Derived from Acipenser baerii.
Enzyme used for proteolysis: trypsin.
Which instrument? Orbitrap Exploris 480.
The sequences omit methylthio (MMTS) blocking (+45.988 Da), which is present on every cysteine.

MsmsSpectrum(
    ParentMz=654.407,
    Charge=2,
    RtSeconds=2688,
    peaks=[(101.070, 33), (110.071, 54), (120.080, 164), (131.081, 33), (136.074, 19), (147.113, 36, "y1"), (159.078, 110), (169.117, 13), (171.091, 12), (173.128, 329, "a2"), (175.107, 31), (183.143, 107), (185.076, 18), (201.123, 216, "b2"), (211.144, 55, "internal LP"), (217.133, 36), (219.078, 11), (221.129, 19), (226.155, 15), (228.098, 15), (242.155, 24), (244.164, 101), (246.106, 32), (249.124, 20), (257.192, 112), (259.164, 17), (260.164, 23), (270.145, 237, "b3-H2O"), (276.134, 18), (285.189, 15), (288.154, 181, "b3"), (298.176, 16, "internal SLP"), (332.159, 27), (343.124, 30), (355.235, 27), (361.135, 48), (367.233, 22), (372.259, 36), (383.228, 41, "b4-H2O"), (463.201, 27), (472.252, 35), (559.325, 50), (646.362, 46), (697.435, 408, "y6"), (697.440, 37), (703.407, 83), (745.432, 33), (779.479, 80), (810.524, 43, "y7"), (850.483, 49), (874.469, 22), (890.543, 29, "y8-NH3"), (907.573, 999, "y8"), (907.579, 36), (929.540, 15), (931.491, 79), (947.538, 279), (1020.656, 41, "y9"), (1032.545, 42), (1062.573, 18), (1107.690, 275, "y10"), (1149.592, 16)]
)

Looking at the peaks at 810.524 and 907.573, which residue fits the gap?
Taking the difference yields 97.049, in agreement with proline (P), residue mass 97.053.

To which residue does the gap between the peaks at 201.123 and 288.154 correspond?
With a residue mass of 87.032, serine (S) matches the gap of 87.031.

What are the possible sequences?
1) TVSLPIPIRPSK	probable
Further peaks fit a co-eluting peptide: GAFTGEVSPAMIK/2 at m/z 654.34, with b3 276.13, y5 559.33, y6 646.36, y7 745.43, y8 874.47, y9 931.49, y10 1032.55